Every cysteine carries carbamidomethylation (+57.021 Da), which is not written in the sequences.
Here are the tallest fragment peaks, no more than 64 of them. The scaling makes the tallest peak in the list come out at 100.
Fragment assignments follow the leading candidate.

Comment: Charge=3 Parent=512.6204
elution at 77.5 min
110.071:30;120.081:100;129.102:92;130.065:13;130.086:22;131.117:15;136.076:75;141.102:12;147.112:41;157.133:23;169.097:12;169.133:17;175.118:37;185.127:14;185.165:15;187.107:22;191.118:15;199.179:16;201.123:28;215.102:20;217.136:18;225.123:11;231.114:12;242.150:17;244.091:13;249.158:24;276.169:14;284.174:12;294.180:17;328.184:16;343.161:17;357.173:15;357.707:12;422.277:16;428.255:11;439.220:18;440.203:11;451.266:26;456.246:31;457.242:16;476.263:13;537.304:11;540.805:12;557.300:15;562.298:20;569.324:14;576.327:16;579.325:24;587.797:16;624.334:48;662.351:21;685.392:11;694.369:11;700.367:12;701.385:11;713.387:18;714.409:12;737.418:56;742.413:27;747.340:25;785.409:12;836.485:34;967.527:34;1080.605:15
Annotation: y1 (147.112); y3 (422.277); y4 (537.304); y5 (624.334); y6 (737.418); y7 (836.485); y8 (967.527); y9 (1080.605); y9 2+ (540.805); b2 (242.150); b3 (357.173); b4 (456.246); b5 (569.324); b6 (700.367); y1-H2O (129.102); y1-NH3 (130.086); b2-NH3 (225.123); b4-NH3 (439.220); int. DVI (328.184); int. QDV (343.161); F immonium (120.081)
Peptide matches: {"IQDVIMVLSDFKK": 0.98}
Mods: none | Molecular formula: C70H118N16O20S | Mass error: -2.3 ppm | Cleavages seen: 10 of 12 | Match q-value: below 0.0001 | Protein match: SAM-dependent MTase RsmB/NOP-type domain-containing protein (A0A7M7G9R1) | Position in protein: 422-434 | Observed mass: 1534.839 Da

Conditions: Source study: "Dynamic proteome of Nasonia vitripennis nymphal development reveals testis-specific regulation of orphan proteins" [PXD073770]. The biological source of the sample is Nasonia vitripennis. The peptides come from proteins digested with trypsin. Instrument: Q Exactive HF.